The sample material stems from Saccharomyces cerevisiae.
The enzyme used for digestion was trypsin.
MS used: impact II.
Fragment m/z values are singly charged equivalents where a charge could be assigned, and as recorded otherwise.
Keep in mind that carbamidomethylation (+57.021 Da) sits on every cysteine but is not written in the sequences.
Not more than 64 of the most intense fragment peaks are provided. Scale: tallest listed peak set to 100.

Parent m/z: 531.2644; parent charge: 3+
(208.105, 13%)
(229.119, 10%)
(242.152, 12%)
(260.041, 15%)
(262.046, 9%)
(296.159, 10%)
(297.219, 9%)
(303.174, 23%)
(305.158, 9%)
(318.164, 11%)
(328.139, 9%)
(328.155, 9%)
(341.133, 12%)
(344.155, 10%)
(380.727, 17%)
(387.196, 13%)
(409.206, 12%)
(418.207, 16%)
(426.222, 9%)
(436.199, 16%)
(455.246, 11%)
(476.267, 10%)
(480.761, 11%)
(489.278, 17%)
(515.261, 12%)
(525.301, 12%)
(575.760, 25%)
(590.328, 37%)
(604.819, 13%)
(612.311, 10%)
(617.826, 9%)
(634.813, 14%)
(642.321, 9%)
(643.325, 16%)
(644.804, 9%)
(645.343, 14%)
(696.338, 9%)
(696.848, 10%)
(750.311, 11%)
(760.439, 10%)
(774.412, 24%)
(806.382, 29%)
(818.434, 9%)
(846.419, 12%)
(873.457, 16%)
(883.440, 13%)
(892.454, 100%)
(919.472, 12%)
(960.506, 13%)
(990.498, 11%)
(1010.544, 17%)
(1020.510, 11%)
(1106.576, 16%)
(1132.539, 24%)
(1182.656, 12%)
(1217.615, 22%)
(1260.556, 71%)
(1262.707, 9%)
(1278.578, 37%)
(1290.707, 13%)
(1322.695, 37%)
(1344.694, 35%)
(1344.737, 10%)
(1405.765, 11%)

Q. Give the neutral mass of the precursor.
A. It is 1590.771 Da, since (m/z − 1.00728) × 3 gives that value.

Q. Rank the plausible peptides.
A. SLLQCDDGITGKER (confidence 99%)

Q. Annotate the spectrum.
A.
1260.56 → y11-H2O
590.33 → y5
1278.58 → y11
575.76 → y10 2+
489.28 → y4
990.50 → y9
760.44 → y7
644.80 → b12 2+
696.34 → y12 2+

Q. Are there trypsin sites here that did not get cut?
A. The number of missed sites is 1: after K12.

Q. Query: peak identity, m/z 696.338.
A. At m/z 696.338: y12 2+, corresponding to the last 12 residues (LQCDDGITGKER), charge 2+.